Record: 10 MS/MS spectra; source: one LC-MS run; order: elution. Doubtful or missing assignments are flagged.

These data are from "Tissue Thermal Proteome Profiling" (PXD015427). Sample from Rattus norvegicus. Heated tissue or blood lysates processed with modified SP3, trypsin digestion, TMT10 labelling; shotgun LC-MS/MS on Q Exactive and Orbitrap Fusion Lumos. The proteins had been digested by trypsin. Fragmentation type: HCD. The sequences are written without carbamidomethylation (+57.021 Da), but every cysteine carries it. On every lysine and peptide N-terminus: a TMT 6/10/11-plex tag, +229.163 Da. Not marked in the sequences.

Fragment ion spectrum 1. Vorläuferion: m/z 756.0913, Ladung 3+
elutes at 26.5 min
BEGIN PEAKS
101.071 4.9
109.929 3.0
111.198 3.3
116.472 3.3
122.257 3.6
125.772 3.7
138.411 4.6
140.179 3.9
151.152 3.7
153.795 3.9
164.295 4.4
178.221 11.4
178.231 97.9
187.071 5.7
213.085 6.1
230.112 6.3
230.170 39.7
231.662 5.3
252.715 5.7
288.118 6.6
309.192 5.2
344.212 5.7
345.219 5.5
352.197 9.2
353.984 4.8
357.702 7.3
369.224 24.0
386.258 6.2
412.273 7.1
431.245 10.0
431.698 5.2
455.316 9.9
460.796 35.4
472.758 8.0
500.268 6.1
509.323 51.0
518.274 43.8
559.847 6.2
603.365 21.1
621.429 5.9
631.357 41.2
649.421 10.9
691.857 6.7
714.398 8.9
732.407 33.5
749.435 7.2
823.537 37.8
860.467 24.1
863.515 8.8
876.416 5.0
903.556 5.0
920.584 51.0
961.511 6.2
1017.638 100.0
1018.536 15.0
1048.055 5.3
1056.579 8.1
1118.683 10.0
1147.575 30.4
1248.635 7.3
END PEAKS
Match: NSSLTQTGETPPPKPPR as its M+1 isotope
Reliability: 99%
Chemical formula: C93[13C]8H167N25[15N]2O31; Theoretical neutral mass: 2264.2530 Da; Intensity explained: 73%; Backbone bonds with an ion: 13 of 16; Organism: Rattus norvegicus
Fragment annotation: 101.071 = immonium Q | 187.071 = int. GE | 230.112 = int. TQ | 230.170 = whole tag | 288.118 = int. TGE | 344.212 = b1 | 352.197 = y3-NH3 | 369.224 = y3 | 412.273 = y5++ | 431.245 = b2 | 455.316 = int. PK | 460.796 = y6++ | 500.268 = b3-H2O | 509.323 = y7++ | 518.274 = b3 | 559.847 = y8++ | 603.365 = a4 | 631.357 = b4 | 649.421 = int. PPPK | 714.398 = b5-H2O | 732.407 = b5 | 823.537 = y5 | 860.467 = b6 | 903.556 = y6-NH3 | 920.584 = y6 | 961.511 = b7 | 1017.638 = y7 | 1018.536 = b8 | 1118.683 = y8 | 1147.575 = b9 | 1248.635 = b10

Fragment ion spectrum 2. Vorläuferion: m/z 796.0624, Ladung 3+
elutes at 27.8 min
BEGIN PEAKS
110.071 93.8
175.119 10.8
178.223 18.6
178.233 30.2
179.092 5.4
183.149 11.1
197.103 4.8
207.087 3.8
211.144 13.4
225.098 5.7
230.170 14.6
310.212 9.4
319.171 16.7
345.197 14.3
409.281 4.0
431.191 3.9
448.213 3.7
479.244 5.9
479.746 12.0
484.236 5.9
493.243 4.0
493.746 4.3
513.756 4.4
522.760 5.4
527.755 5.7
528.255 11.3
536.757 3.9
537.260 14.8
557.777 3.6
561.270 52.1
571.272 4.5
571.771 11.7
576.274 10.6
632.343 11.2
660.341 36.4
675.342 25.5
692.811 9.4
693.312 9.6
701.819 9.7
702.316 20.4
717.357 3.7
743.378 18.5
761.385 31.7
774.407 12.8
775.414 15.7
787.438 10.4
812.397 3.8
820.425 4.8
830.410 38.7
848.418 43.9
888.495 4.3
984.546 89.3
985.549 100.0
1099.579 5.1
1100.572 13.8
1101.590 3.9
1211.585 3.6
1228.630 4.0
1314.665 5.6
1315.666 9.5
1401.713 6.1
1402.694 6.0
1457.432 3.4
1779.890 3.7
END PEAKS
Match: DSEVTSHSSQDPLVVQEGSR
Reliability: 99%
Chemical formula: C95[13C]4H161N28[15N]O39; Theoretical neutral mass: 2385.1611 Da; Error: +1.8 ppm; Intensity explained: 76%; Backbone bonds with an ion: 15 of 19; Organism: Rattus norvegicus; Peptide ends: one end was not made by the enzyme
Fragment annotation: 110.071 = immonium H | 175.119 = y1 | 183.149 = int. PL-CO | 197.103 = int. SH-CO | 207.087 = int. SH-H2O | 211.144 = int. PL | 225.098 = int. SH | 230.170 = whole tag | 310.212 = int. PLV | 319.171 = y3 | 345.197 = b1 | 409.281 = int. PLVV | 431.191 = y4-NH3 | 448.213 = y4 | 484.236 = b7-H2O++ | 493.243 = b7++ | 493.746 = b7++ iso1 | 527.755 = b8-H2O++ | 536.757 = b8++ | 561.270 = b3 | 571.272 = b9-H2O++ | 576.274 = y5 | 632.343 = a4 | 660.341 = b4 | 675.342 = y6 | 692.811 = b11-H2O++ | 693.312 = b11-NH3++ | 701.819 = b11++ | 743.378 = b5-H2O | 761.385 = b5 | 774.407 = y7 | 820.425 = a6 | 830.410 = b6-H2O | 848.418 = b6 | 984.546 = y9 | 985.549 = y9 iso1 | 1099.579 = y10 | 1314.665 = y12

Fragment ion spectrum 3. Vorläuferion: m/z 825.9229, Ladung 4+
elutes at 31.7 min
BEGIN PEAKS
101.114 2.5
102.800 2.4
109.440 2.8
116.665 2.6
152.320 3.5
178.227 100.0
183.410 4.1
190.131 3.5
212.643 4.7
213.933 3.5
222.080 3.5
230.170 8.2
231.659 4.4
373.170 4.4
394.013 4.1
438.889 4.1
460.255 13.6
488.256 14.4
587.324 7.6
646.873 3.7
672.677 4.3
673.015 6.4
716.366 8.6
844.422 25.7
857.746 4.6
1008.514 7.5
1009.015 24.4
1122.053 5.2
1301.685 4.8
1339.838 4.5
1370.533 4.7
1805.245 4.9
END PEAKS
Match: EEVEQITPEPPEGKDEDEREEK as its M+1 isotope
Reliability: 90%
Chemical formula: C132[13C]12H230N31[15N]3O53; Theoretical neutral mass: 3298.6661 Da; Intensity explained: 40%; Backbone bonds with an ion: 6 of 21; Organism: Rattus norvegicus
Fragment annotation: 230.170 = whole tag | 460.255 = y5++ | 488.256 = b2 | 587.324 = b3 | 672.677 = y13+++ | 673.015 = y13+++ iso1 | 716.366 = b4 | 844.422 = b5 | 1008.514 = y13++ | 1009.015 = y13++ iso1

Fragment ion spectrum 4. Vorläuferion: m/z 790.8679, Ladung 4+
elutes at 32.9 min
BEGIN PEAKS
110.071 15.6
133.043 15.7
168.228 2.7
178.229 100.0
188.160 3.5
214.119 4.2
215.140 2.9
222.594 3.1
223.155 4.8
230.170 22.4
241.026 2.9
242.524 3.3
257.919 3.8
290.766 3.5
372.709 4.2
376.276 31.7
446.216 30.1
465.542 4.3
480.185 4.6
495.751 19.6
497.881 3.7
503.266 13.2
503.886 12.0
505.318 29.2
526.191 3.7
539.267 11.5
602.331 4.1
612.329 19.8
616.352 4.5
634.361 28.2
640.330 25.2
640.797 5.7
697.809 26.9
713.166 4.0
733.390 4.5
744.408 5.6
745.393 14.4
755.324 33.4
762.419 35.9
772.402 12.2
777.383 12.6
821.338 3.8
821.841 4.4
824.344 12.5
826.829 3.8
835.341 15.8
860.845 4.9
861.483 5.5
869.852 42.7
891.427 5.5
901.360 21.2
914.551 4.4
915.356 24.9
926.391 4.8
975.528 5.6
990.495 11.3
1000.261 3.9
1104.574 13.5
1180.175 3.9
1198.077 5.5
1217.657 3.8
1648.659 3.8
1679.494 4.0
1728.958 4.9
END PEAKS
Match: DSAHHNVSSDDDCCIIENVQEEK as its M+1 isotope
Reliability: 99%
Chemical formula: C122[13C]8H205N35[15N]2O50S2; Theoretical neutral mass: 3158.4287 Da; Intensity explained: 63%; Backbone bonds with an ion: 18 of 22; Organism: Rattus norvegicus
Fragment annotation: 110.071 = immonium H | 133.043 = immonium C(cam) | 214.119 = int. NV | 230.170 = whole tag | 372.709 = y4-H2O++ | 376.276 = y1 | 446.216 = b6++ | 465.542 = b11+++ | 495.751 = b7++ | 503.266 = b3 | 503.886 = b12+++ | 505.318 = y2 | 539.267 = b8++ | 612.329 = a4 | 616.352 = y3-H2O | 634.361 = y3 | 640.330 = b4 | 697.809 = b11++ | 744.408 = y4-H2O | 745.393 = y4-NH3 | 755.324 = b12++ | 762.419 = y4 | 777.383 = b5 | 826.829 = b13-NH3++ | 835.341 = b13++ | 861.483 = y5 | 891.427 = b6 | 915.356 = b14++ | 975.528 = y6 | 990.495 = b7 | 1104.574 = y7 | 1217.657 = y8

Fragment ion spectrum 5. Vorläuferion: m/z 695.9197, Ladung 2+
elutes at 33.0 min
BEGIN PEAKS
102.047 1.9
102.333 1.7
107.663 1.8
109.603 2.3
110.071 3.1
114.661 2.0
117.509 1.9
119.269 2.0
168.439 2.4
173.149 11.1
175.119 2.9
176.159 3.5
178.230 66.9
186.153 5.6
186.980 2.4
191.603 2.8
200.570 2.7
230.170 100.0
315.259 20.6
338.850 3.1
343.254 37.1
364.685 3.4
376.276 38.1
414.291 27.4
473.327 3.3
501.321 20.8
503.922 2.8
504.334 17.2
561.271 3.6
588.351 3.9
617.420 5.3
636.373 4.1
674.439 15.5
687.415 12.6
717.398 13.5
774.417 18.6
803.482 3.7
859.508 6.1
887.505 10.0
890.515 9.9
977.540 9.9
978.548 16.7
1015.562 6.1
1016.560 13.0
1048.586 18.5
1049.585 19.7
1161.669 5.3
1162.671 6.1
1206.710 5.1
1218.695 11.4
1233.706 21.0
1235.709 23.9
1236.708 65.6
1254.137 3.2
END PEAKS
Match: LASSEGLQK
Reliability: 99%
Chemical formula: C55[13C]8H109N13[15N]2O19; Theoretical neutral mass: 1389.8233 Da; Error: +1.1 ppm; Intensity explained: 56%; Backbone bonds with an ion: 8 of 8
Fragment annotation: 230.170 = whole tag | 315.259 = a1 | 343.254 = b1 | 376.276 = y1 | 414.291 = b2 | 473.327 = a3 | 501.321 = b3 | 504.334 = y2 | 588.351 = b4 | 617.420 = y3 | 674.439 = y4 | 717.398 = b5 | 774.417 = b6 | 803.482 = y5 | 859.508 = a7 | 887.505 = b7 | 890.515 = y6 | 977.540 = y7 | 1015.562 = b8 | 1048.586 = y8 | 1049.585 = y8 iso1

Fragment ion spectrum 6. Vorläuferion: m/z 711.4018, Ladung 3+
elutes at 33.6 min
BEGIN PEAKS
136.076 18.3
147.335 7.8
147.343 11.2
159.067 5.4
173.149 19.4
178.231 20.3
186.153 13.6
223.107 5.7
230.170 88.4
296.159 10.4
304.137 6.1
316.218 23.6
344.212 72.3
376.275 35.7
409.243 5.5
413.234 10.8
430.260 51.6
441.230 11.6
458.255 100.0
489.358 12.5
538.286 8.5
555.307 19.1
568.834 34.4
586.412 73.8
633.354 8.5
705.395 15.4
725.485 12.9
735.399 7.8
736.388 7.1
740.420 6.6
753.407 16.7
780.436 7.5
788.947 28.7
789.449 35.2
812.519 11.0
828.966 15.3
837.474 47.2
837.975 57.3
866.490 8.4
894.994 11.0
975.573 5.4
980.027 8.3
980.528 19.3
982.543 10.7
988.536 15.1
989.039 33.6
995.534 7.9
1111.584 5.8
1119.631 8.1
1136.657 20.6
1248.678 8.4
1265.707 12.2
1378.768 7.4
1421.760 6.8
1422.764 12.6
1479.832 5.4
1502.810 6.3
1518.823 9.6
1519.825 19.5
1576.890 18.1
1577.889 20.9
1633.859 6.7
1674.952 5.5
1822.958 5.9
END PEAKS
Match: NNPPTLEGSYSRPLK as its M+1 isotope
Reliability: 99%
Chemical formula: C89[13C]8H157N23[15N]2O28; Theoretical neutral mass: 2130.1839 Da; Intensity explained: 77%; Backbone bonds with an ion: 10 of 14; Organism: Rattus norvegicus
Fragment annotation: 136.076 = immonium Y | 230.170 = whole tag | 296.159 = int. PPT | 316.218 = a1 | 344.212 = b1 | 376.275 = y1 | 409.243 = int. PPTL | 430.260 = a2 | 441.230 = b2-NH3 | 458.255 = b2 | 489.358 = y2 | 538.286 = b3-NH3 | 555.307 = b3 | 568.834 = y8++ | 586.412 = y3 | 633.354 = y9++ | 705.395 = precursor-NH3+++ | 725.485 = y4-NH3 | 735.399 = b5-H2O | 736.388 = b5-NH3 | 740.420 = y11++ | 753.407 = b5 | 780.436 = y12-NH3++ | 788.947 = y12++ | 789.449 = y12++ iso1 | 812.519 = y5-NH3 | 828.966 = y13-NH3++ | 837.474 = y13++ | 837.975 = y13++ iso1 | 866.490 = b6 | 975.573 = y6-NH3 | 995.534 = b7 | 1119.631 = y8-NH3 | 1136.657 = y8 | 1248.678 = y9-NH3 | 1265.707 = y9 | 1479.832 = y11 | 1576.890 = y12 | 1577.889 = y12 iso1

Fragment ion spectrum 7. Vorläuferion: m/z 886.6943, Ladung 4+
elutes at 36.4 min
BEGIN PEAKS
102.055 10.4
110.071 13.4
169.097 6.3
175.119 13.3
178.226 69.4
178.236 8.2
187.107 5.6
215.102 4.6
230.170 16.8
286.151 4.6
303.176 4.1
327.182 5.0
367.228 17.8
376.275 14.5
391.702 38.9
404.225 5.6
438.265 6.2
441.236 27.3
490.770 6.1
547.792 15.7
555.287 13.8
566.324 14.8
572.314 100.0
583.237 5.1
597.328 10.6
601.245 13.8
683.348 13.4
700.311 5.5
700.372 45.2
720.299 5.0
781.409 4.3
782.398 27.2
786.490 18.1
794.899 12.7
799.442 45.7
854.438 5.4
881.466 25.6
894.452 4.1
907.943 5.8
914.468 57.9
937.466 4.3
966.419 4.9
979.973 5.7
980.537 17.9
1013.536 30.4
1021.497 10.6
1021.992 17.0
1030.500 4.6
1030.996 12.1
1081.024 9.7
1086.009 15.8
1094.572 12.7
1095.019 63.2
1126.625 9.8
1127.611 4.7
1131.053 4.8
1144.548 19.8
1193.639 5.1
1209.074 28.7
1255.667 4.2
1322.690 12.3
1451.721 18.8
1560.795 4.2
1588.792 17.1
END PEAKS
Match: HAQSEVVNVEEHPESGTEVEIVDVQPATQR as its M+1 isotope
Reliability: 99%
Chemical formula: C147[13C]4H241N42[15N]O55; Theoretical neutral mass: 3541.7488 Da; Intensity explained: 84%; Backbone bonds with an ion: 26 of 29; Organism: Rattus norvegicus
Fragment annotation: 102.055 = immonium E | 110.071 = immonium H | 169.097 = int. PA | 175.119 = y1 | 187.107 = int. VD-CO | 215.102 = int. VD | 230.170 = whole tag | 286.151 = y2-NH3 | 303.176 = y2 | 327.182 = b4++ | 367.228 = b1 | 391.702 = b5++ | 404.225 = y3 | 438.265 = b2 | 441.236 = b6++ | 490.770 = b7++ | 547.792 = b8++ | 555.287 = y5-NH3 | 566.324 = b3 | 572.314 = y5 | 597.328 = b9++ | 601.245 = int. PESGTE | 683.348 = y6-NH3 | 700.372 = y6 | 782.398 = b5 | 794.899 = b12++ | 799.442 = y7 | 881.466 = b6 | 907.943 = b14++ | 914.468 = y8 | 979.973 = b16++ | 980.537 = b7 | 1013.536 = y9 | 1021.497 = b17-H2O++ | 1021.992 = b17-NH3++ | 1030.500 = b17++ | 1030.996 = b17++ iso1 | 1086.009 = b18-H2O++ | 1094.572 = b8 | 1095.019 = b18++ | 1126.625 = y10 | 1144.548 = b19++ | 1193.639 = b9 | 1209.074 = b20++ | 1255.667 = y11 | 1322.690 = b10 | 1451.721 = b11 | 1560.795 = a12 | 1588.792 = b12

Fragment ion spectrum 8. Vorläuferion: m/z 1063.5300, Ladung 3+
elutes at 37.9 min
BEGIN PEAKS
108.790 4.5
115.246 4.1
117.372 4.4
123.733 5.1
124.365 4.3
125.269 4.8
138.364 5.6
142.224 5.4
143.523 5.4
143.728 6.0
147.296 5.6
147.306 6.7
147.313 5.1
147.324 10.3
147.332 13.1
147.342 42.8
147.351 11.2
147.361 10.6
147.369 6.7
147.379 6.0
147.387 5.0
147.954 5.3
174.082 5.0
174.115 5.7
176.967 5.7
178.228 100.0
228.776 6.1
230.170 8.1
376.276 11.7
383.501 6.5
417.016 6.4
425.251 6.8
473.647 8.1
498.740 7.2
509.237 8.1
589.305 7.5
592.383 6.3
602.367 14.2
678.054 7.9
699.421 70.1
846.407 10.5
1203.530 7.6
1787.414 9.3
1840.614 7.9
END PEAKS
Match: TEEEQGGGGEAEGGVVVEGTGESLPPEK as its M+2 isotope
Reliability: 60%
Fragment annotation: 230.170 = whole tag | 376.276 = y1 | 589.305 = b3 | 602.367 = y3 | 699.421 = y4 | 846.407 = b5 | 1203.530 = b10

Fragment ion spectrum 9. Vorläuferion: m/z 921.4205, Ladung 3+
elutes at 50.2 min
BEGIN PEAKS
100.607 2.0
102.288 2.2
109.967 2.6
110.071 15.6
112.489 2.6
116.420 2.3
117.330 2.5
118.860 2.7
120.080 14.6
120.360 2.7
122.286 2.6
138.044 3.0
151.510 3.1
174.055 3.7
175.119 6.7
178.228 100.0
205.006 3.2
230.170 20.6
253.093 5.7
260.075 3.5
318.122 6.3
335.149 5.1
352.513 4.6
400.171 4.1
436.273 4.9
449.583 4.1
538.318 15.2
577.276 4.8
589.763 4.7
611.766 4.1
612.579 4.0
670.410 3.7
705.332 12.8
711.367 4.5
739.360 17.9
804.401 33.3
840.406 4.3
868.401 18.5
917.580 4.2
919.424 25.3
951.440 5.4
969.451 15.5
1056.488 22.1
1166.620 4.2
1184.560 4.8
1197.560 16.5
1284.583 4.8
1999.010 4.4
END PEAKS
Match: SFGW[Dioxidation]ETLDSFM[Oxidation]QHDVQELCR
Reliability: 85%
Chemical formula: C116[13C]4H177N30[15N]O40S2; Theoretical neutral mass: 2761.2315 Da; Error: +3.0 ppm; Intensity explained: 57%; Backbone bonds with an ion: 12 of 19; Organism: Rattus norvegicus
Fragment annotation: 110.071 = immonium H | 120.080 = immonium F | 175.119 = y1 | 230.170 = whole tag | 253.093 = int. HD | 318.122 = y2-NH3 | 335.149 = y2 | 436.273 = a2 | 577.276 = y4 | 705.332 = y5 | 711.367 = a4 | 739.360 = b4 | 804.401 = y6 | 840.406 = a5 | 868.401 = b5 | 919.424 = y7 | 951.440 = b6-H2O | 969.451 = b6 | 1056.488 = y8 | 1197.560 = b8 | 1284.583 = b9

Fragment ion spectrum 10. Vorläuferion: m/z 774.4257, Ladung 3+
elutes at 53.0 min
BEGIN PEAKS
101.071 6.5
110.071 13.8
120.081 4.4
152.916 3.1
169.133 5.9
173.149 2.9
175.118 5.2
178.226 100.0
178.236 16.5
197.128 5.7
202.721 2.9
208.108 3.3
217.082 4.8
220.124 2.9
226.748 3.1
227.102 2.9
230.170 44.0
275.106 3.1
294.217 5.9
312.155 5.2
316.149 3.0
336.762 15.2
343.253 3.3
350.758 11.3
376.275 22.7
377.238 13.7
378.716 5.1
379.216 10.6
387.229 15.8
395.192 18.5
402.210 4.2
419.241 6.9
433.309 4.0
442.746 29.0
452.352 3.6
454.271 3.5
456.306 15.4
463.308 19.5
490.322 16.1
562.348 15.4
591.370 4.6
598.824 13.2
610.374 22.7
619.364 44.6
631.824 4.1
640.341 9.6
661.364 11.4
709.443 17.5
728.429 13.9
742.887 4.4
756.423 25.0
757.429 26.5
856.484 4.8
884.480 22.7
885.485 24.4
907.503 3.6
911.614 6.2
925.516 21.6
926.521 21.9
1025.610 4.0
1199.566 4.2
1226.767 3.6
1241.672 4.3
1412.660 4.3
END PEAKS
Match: FLEHQPVDTVSEVFSK as its M+1 isotope
Reliability: 99%
Chemical formula: C101[13C]8H168N22[15N]2O31; Theoretical neutral mass: 2319.2516 Da; Intensity explained: 57%; Backbone bonds with an ion: 10 of 15
Fragment annotation: 101.071 = immonium Q | 110.071 = immonium H | 120.081 = immonium F | 230.170 = whole tag | 312.155 = int. PVD | 316.149 = int. VDT | 376.275 = y1 | 377.238 = b1 | 378.716 = b4++ | 379.216 = b4++ iso1 | 442.746 = b5++ | 463.308 = y2 | 490.322 = b2 | 591.370 = a3 | 610.374 = y3 | 619.364 = b3 | 661.364 = y10-H2O++ | 709.443 = y4 | 728.429 = a4 | 756.423 = b4 | 757.429 = b4 iso1 | 856.484 = a5 | 884.480 = b5 | 885.485 = b5 iso1 | 907.503 = y6-H2O | 925.516 = y6 | 926.521 = y6 iso1